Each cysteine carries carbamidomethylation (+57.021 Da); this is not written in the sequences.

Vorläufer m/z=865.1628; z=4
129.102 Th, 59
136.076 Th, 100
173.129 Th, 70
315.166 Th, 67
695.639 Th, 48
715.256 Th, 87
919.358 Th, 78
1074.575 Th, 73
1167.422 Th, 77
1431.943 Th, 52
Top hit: SLGLNNFASGILGGVTGGVTQAYLTM[+15.9949]GFCTCM[+15.9949]K (0.60) / none of these (0.40)
Precursor neutral mass: 3456.622 Da
Peak assignments: 129.102 [y1-H2O], 136.076 [Imm-Y], 173.129 [a2], 315.166 [internal GGVT], 715.256 [y5], 919.358 [y7], 1074.575 [b11], 1167.422 [y9]

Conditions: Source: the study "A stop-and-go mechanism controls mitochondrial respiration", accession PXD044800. The sample derives from Saccharomyces cerevisiae. Experimental condition: material: mitochondria. Enzyme: trypsin. The instrument was Orbitrap Exploris 480.